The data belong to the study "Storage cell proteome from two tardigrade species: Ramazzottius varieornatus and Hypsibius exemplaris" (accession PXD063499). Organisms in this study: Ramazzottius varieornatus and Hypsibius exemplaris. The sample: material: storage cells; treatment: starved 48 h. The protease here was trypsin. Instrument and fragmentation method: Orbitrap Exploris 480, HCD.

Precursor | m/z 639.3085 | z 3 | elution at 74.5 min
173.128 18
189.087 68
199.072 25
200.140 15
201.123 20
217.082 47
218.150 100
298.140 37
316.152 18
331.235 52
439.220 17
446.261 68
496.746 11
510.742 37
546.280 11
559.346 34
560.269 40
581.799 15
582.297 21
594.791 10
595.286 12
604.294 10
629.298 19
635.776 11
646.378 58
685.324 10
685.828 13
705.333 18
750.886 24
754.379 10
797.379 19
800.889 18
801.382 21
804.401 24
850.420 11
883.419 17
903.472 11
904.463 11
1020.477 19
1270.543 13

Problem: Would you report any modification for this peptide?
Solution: Yes. Modification(s): trioxidation on C11.

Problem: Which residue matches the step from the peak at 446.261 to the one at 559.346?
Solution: Here the gap is 113.085, a match for leucine or isoleucine (L/I) with its residue mass of 113.084.

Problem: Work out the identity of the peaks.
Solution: {"y2": 218.150, "y3": 331.235, "y4": 446.261, "y5": 559.346, "y6": 646.378, "y7": 797.379, "y14 2+": 800.889, "y15 2+": 850.420, "b2": 217.082, "b3": 316.152, "b7": 754.379, "b8": 883.419, "b9": 1020.477, "b9 2+": 510.742, "b10 2+": 560.269, "b11": 1270.543, "b11 2+": 635.776, "y2-H2O": 200.140, "y2-NH3": 201.123, "b2-H2O": 199.072, "b3-H2O": 298.140, "a2": 189.087}

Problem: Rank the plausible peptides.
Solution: DTVTSHLEHVC[Trioxidation]SLDIAK
ID confidence: 90%
Competing matches: none